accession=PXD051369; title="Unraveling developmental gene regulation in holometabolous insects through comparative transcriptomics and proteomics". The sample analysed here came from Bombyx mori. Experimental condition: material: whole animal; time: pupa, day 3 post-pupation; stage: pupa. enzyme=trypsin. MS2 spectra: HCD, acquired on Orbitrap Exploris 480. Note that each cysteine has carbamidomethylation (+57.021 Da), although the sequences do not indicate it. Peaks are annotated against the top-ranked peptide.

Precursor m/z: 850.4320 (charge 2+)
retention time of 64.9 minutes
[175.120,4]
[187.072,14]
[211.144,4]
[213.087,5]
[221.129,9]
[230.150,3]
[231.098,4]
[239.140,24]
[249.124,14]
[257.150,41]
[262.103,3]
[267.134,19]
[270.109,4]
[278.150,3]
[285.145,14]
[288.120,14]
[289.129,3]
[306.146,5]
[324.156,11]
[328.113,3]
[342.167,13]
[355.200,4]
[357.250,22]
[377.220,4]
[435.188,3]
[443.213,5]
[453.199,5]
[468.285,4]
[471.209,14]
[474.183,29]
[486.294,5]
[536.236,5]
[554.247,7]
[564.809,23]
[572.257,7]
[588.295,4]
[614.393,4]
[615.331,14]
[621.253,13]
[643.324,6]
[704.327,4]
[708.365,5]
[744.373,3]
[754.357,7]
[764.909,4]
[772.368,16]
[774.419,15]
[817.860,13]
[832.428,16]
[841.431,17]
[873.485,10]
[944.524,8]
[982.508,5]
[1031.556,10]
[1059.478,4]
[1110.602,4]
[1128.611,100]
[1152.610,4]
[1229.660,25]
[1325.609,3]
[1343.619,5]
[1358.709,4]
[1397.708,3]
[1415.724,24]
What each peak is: 187.07 (internal-GE), 211.14 (internal-PL), 213.09 (internal-ET-H2O), 231.10 (internal-ET), 257.15 (a2), 267.13 (b2-H2O), 270.11 (internal-GET-H2O), 285.15 (b2), 288.12 (internal-GET), 324.16 (b3-H2O), 342.17 (b3), 355.20 (internal-KEP), 357.25 (y3), 443.21 (a4), 453.20 (b4-H2O), 468.29 (y4-H2O), 471.21 (b4), 486.29 (y4), 554.25 (b5-H2O), 564.81 (y10++), 572.26 (b5), 614.39 (y5), 615.33 (y11++), 643.32 (internal-PSAVCK), 708.37 (y13++), 764.91 (y14++), 774.42 (y6), 841.43 (prec-H2O++), 873.49 (y7), 944.52 (y8), 1031.56 (y9), 1110.60 (y10-H2O), 1128.61 (y10), 1229.66 (y11), 1325.61 (b12-H2O), 1343.62 (b12), 1358.71 (y12), 1397.71 (y13-H2O), 1415.72 (y13)
Sequences that fit:
- [Acetyl]-ELGETPSAVCKEPLK | 0.60
Measured neutral mass: 1698.849 Da